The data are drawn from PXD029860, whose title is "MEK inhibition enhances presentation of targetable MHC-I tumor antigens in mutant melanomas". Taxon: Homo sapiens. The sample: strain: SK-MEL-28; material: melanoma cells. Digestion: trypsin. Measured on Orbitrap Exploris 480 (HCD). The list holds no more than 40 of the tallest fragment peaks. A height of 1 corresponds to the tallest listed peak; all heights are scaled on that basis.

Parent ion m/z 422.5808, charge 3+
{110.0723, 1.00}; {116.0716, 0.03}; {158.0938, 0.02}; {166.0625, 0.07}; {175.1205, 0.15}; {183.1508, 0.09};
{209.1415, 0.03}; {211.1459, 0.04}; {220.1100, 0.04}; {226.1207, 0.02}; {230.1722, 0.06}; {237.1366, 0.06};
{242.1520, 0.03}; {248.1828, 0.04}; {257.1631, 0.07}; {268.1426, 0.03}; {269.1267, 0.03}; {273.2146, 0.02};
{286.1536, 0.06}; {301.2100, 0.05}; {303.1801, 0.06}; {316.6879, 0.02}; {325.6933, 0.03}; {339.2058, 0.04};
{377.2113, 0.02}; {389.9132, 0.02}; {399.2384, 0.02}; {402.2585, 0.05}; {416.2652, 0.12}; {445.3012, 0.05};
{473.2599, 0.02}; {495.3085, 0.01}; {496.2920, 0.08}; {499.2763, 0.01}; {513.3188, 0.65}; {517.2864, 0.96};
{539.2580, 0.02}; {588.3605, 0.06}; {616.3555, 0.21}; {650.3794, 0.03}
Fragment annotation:
| m/z | ion |
|---|---|
| 175.1205 | y(1) |
| 303.1801 | y(2) |
| 416.2652 | y(3) |
| 513.3188 | y(4) |
| 257.1631 | y(4)²⁺ |
| 650.3794 | y(5) |
| 325.6933 | y(5)²⁺ |
| 301.2100 | b(1) |
| 402.2585 | b(2) |
| 517.2864 | b(3) |
| 616.3555 | b(4) |
| 377.2113 | b(5)²⁺ |
| 158.0938 | y(1)-NH3 |
| 286.1536 | y(2)-NH3 |
| 399.2384 | y(3)-NH3 |
| 495.3085 | y(4)-H2O |
| 496.2920 | y(4)-NH3 |
| 499.2763 | b(3)-H2O |
| 273.2146 | a(1) |
| 588.3605 | a(4) |
| 183.1508 | internal PL-CO |
| 209.1415 | internal VH-CO |
| 211.1459 | internal PL |
| 237.1366 | internal VH |
| 242.1520 | internal LQ |
| 339.2058 | internal PLQ |
| 110.0723 | imm H |
| 230.1722 | whole tag |
Best match: (+229.16)-ATDVHPLQR
Est. probability: 99%
Modified residues: a TMT 6/10/11-plex tag on the N-terminus
Mass error: +9.1 ppm
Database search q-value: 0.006
From protein: Helicase SRCAP (SRCAP, Q6ZRS2)
Organism: Homo sapiens